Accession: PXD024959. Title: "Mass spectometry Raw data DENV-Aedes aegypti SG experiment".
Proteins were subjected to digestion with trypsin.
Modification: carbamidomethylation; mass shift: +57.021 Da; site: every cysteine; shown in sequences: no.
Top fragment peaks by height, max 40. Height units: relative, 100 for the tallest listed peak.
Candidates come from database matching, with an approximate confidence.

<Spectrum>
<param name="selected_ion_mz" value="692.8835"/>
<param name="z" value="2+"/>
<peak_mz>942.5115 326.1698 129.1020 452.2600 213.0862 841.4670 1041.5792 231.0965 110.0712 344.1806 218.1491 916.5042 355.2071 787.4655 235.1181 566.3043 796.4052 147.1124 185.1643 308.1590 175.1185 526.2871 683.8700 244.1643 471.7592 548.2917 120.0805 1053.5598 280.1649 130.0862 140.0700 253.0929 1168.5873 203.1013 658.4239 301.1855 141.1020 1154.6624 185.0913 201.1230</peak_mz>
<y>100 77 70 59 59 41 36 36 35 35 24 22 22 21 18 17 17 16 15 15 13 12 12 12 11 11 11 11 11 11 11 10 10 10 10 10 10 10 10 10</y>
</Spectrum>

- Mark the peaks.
  imm(H) = 110.0712, imm(F) = 120.0805, y1-H2O+ = 129.1020, y1-NH3+ = 130.0862, y1+ = 147.1124, y2-NH3+ = 201.1230, a2+ = 203.1013, b2-H2O+ = 213.0862, y2+ = 218.1491, b2+ = 231.0965, internal PH = 235.1181, b3-H2O+ = 326.1698, b3+ = 344.1806, y3+ = 355.2071, y4+ = 452.2600, y8++ = 471.7592, b5-H2O+ = 526.2871, y5+ = 566.3043, precursor-H2O++ = 683.8700, y7+ = 841.4670, y8+ = 942.5115, y9+ = 1041.5792, y10+ = 1154.6624

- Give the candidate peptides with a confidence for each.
  ETLVTFKNPHAK (99%)

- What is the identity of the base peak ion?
  m/z 942.5115 is due to y8+, that is, the last 8 residues (TFKNPHAK), charge 1+.

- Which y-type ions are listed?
  y1, y2, y3, y4, y5, y7, y8, y9 and y10.

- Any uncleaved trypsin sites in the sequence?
  Total missed: 1 (after K7).

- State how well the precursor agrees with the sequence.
  Theoretical m/z = 692.8828, thus error = +1.0 ppm.